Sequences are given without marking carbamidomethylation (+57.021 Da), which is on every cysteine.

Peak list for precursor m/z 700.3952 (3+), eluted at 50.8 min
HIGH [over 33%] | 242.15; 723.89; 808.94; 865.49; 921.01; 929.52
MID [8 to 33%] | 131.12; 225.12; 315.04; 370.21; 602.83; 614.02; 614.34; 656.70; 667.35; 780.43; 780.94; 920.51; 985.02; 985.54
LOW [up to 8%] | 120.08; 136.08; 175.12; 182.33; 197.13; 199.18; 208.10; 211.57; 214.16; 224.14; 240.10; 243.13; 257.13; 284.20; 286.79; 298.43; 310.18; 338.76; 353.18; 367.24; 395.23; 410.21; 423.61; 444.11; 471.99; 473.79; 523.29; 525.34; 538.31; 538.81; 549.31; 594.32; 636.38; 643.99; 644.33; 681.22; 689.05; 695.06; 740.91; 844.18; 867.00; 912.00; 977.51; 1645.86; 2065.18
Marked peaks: 175.12 (y(1) +R), 549.31 (y(5)), 473.79 (y(8)++ +QLR), 538.31 (y(9)++ +E), 602.83 (y(10)++ +E), 667.35 (y(11)++ +E), 723.89 (y(12)++ +L), 780.43 (y(13)++ +L), 808.94 (y(14)++ +G), 865.49 (y(15)++ +L), 929.52 (y(16)++ +Q), 242.15 (b(2) +LQ), 370.21 (b(3) +Q), 920.51 (y(16)-H2O++), 921.01 (y(16)-NH3++), 224.14 (b(2)-H2O), 225.12 (b(2)-NH3), 353.18 (b(3)-NH3), 523.29 (b(5)-NH3), 636.38 (b(6)-NH3), 214.16 (a(2)), 243.13 (int(LE)), 257.13 (int(QQ)), 284.20 (int(LGL)), 120.08 (immonium F), 538.81 (y(9)++ iso1), 780.94 (y(13)++ iso1)
Rank 1: LQQLGLLEEEQLRGLGFR (firm, 99%)
Modifications: none; Chemical formula: C93H155N27O28; Theoretical neutral mass: 2098.1535 Da; Mass error: +4.9 ppm; Intensity explained: 76%; Stretches of unproven order: L1-Q2, Q11-R13, G14-F17

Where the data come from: The origin of the sample is Homo sapiens. Digestion protease: trypsin. The technique used to fragment the peptides was HCD.